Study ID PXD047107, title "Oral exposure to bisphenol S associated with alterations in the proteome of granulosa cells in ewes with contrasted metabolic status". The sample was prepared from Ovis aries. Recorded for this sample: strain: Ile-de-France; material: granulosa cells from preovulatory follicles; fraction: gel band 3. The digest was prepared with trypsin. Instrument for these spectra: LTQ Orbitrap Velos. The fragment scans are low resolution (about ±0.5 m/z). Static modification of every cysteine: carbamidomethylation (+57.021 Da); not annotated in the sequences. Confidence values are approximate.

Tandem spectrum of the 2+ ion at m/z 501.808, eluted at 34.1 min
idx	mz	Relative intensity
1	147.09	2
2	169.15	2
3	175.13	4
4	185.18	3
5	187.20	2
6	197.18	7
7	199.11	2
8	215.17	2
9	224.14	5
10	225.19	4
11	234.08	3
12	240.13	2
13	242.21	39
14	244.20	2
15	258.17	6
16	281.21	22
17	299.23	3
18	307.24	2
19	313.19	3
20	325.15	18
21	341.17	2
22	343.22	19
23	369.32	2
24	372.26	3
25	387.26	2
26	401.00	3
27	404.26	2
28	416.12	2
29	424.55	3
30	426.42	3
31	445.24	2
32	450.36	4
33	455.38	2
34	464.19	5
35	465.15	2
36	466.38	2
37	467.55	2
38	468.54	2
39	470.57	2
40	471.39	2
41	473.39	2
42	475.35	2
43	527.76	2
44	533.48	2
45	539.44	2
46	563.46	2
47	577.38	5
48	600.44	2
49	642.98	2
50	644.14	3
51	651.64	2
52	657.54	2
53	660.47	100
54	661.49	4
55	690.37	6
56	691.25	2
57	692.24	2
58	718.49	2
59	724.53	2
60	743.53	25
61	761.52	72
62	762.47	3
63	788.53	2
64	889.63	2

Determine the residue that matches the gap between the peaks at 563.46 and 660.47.
A residue mass of 97.05, that of proline (P), matches the observed gap of 97.01.

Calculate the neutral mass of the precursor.
1001.601 Da, where the mass equals 2 times (m/z − 1.00728).

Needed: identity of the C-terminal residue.
R (arginine).

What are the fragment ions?
- y1, 175.13
- y3, 450.36
- y4, 563.46
- y5, 660.47
- y6, 761.52
- b2, 242.21
- b3, 343.22
- y6-H2O, 743.53
- b2-H2O, 224.14
- b3-H2O, 325.15
- y5 iso1, 661.49
- y6 iso1, 762.47

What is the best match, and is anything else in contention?
#1 LKTPIQFR (confidence 99%)

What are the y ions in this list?
y1, y3, y4, y5 and y6.

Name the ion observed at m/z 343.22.
The ion observed at m/z 343.22 is b3. It represents the first 3 residues (LKT), charge 1+.